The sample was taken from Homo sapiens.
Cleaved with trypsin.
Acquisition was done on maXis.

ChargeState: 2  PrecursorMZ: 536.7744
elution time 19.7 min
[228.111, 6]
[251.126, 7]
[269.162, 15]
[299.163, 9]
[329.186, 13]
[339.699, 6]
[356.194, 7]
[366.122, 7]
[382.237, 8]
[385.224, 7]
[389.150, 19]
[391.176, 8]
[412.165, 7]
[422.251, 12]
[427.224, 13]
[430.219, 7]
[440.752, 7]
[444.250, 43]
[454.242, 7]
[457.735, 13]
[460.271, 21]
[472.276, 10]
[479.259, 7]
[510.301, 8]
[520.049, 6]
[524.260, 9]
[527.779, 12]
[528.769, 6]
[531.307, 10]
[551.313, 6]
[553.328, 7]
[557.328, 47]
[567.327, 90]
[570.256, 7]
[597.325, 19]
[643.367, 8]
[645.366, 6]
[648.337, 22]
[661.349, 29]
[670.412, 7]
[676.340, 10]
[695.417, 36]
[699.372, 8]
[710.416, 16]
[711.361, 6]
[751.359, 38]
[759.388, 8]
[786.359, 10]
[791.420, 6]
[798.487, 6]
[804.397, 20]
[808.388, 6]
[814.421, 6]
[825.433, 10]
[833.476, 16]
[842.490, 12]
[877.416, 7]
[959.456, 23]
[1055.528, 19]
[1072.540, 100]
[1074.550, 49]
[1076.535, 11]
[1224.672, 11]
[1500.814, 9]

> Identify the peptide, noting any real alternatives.
DDFKGLQHL
Assignment confidence: firm, 99%

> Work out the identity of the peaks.
269.162 [y2] | 339.699 [y6-NH3^2+] | 479.259 [y8^2+] | 510.301 [y4] | 527.779 [prec-H2O^2+] | 567.327 [y5] | 648.337 [a6] | 676.340 [b6] | 695.417 [y6] | 804.397 [b7] | 842.490 [y7] | 1072.540 [prec]

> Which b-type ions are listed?
b6 and b7.

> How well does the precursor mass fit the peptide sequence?
A theoretical m/z of 536.7747 puts the error at -0.6 ppm.